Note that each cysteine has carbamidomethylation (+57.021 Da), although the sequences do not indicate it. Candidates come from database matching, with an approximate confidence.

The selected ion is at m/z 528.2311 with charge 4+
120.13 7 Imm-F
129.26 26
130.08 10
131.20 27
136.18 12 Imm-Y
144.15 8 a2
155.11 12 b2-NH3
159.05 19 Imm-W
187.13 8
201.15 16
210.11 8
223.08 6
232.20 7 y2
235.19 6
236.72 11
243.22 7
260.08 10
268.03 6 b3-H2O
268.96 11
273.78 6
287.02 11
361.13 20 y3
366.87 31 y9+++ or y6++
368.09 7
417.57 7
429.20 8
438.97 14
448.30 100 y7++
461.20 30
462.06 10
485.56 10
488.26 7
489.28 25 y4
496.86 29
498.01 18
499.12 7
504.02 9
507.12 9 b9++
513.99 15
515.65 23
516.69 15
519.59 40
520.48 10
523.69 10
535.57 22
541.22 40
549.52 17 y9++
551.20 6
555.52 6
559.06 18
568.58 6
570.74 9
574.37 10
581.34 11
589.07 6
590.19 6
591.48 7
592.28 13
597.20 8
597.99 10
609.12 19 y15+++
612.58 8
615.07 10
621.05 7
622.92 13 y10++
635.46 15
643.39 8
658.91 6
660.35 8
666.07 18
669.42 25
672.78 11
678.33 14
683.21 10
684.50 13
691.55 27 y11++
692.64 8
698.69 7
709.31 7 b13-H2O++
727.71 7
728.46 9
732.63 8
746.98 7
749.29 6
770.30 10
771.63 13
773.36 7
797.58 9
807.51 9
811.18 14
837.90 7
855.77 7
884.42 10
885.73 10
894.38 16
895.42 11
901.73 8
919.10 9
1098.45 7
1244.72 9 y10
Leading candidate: NGNDAEQHFSDYGWKEGR
Confidence: 99%
Molecular formula: C90H124N28O32 | Monoisotopic mass: 2108.8936 Da | Backbone bonds with an ion: 8 of 17 | Measured neutral mass: 2108.895 Da | Residues whose order the peaks leave open: N1-N3, D4-Q7, S10-D11, Y12-W14, G17-R18

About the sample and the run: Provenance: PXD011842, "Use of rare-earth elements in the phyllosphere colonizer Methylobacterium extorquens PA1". Biological source: Methylorubrum extorquens PA1. Conditions of this sample: strain: PA1; material: bacterial cells; setting: in planta (Arabidopsis thaliana phyllosphere). Proteolysis was carried out with trypsin. The spectra come from Orbitrap Fusion, and fragmentation was by HCD. Fragments were measured at unit resolution, so match them within 0.5 m/z.